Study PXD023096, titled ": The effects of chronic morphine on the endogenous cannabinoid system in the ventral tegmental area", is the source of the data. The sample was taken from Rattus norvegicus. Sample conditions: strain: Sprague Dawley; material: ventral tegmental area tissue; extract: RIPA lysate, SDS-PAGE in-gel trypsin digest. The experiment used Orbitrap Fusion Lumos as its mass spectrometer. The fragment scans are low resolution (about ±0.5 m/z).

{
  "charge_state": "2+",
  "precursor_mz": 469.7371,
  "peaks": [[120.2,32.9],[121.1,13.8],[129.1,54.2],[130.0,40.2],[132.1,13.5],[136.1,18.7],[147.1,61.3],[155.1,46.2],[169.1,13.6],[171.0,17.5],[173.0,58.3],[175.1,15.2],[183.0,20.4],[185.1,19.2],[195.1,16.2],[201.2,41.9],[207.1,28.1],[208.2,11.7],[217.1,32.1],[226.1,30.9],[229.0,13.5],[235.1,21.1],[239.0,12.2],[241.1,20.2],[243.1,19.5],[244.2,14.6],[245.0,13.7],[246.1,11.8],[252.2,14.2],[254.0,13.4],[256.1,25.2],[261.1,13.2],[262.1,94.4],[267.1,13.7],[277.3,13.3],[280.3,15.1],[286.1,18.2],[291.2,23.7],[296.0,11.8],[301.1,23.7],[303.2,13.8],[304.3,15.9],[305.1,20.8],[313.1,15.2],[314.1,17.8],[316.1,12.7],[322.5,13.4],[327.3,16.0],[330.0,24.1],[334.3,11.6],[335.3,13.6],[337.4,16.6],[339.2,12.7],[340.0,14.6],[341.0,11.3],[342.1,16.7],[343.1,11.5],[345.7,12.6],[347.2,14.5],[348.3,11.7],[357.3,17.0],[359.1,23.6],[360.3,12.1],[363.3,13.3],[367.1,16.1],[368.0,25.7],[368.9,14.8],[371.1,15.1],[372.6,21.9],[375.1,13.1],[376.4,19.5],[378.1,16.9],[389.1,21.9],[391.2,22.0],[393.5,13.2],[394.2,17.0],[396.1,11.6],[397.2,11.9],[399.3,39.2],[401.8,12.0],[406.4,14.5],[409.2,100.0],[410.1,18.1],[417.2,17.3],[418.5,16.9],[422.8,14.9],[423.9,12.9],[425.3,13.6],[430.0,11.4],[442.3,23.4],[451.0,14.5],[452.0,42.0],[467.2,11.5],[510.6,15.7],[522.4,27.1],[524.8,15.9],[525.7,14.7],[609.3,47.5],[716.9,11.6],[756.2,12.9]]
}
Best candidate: [Dehydrated]-EAFSLFDK
Confidence in the match: firm
Theoretical neutral mass: 937.4545 Da
Share of listed intensity explained: 23%
Order not shown by the fragments: E1-A2
Assignments: [(120.2, "imm. F"), (129.1, "y1-H2O"), (147.1, "y1"), (155.1, "a2"), (183.0, "b2"), (262.1, "y2"), (409.2, "y3"), (410.1, "y3 iso1"), (417.2, "b4"), (609.3, "y5")]